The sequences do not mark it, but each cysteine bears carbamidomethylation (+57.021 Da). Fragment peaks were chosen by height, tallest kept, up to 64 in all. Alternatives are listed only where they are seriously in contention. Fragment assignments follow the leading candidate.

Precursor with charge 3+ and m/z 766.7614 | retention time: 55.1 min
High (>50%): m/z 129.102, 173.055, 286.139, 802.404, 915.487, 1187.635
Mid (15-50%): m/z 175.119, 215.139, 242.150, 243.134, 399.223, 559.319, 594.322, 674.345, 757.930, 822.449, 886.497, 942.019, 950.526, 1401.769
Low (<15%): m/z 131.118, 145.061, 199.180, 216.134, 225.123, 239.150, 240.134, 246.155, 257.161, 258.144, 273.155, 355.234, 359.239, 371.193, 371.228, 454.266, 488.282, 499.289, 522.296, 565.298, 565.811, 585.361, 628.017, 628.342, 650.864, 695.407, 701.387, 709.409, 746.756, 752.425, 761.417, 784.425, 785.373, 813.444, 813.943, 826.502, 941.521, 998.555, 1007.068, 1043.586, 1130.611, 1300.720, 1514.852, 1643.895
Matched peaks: {"175.119": "y1", "246.155": "y2", "359.239": "y3", "488.282": "y4", "559.319": "y5", "674.345": "y6", "802.404": "y7", "915.487": "y8", "1043.586": "y9", "522.296": "y9++", "1130.611": "y10", "565.811": "y10++", "1187.635": "y11", "594.322": "y11++", "1300.720": "y12", "650.864": "y12++", "1401.769": "y13", "701.387": "y13++", "1514.852": "y14", "757.930": "y14++", "1643.895": "y15", "822.449": "y15++", "886.497": "y16++", "950.526": "y17++", "1007.068": "y18++", "709.409": "y19+++", "173.055": "b1", "286.139": "b2", "399.223": "b3", "784.425": "b6", "998.555": "b8", "628.342": "b11++", "785.373": "y7-NH3", "813.444": "y15-H2O++", "813.943": "y15-NH3++", "941.521": "y17-H2O++", "942.019": "y17-NH3++", "145.061": "a1", "258.144": "a2", "371.228": "a3", "215.139": "internal-LT", "216.134": "internal-SK", "225.123": "internal-EL-H2O", "242.150": "internal-IQ", "243.134": "internal-EL", "257.161": "internal-QK", "273.155": "internal-GSK", "355.234": "internal-LIQ", "499.289": "internal-IQKE"}
Possible peptides:
  [Carbamyl]-ELIQKELTIGSKLQDAEIAR [very high]
Elemental formula: C99H172N28O34
Bond coverage: 19 of 19
Taxon: Homo sapiens
Observed mass: 2297.262 Da

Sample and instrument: Source organism: Homo sapiens. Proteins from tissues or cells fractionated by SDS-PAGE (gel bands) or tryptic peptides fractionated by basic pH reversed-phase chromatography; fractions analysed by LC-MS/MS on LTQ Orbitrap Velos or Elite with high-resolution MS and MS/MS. Sample details: clinical group: histologically normal; time: fetal; material: testis; extract: basic reversed-phase peptide fractionation; method: basic reversed-phase fractionation, LTQ Orbitrap Elite; fraction: 06. Proteins were digested with trypsin. Dissociation method: HCD.